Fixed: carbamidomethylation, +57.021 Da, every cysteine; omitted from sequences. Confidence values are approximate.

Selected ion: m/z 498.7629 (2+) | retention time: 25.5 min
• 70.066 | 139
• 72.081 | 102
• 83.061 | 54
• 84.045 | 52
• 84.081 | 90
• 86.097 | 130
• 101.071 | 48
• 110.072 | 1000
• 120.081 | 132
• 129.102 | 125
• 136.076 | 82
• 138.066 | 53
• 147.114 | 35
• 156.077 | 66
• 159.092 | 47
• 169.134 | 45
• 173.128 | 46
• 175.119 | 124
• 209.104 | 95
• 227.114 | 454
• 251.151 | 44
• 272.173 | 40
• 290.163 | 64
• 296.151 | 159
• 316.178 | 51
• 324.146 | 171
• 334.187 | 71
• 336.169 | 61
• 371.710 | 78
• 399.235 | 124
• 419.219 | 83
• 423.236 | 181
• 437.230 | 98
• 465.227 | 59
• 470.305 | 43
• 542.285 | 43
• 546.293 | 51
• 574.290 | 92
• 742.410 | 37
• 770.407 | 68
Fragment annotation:
* 227.11 = y2 +HA
* 423.24 = y4 +PV
* 324.15 = b2 +HW
* 437.23 = b3 +L
* 574.29 = b4 +H
* 770.41 = b6 +PV
* 209.10 = y2-H2O
* 419.22 = b3-H2O
* 296.15 = a2
* 546.29 = a4
* 742.41 = a6
* 251.15 = internal-LH
* 334.19 = internal-HPV
* 70.07 = P immonium
* 72.08 = V immonium
* 86.10 = L/I immonium
* 110.07 = H immonium
* 159.09 = W immonium
Putative IDs:
1) HWLHPVHA	99%
Monoisotopic mass: 995.5090 Da
Error: +2.3 ppm
Explained intensity: 67%
Backbone bonds with an ion: 4 of 7
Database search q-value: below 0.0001
Precursor neutral mass: 995.511 Da

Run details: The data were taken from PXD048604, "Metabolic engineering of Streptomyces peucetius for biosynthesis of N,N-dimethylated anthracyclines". The sample is from Streptomyces peucetius subsp. caesius. The digest was prepared with trypsin. Fragmentation was carried out by HCD, with Q Exactive HF as the instrument.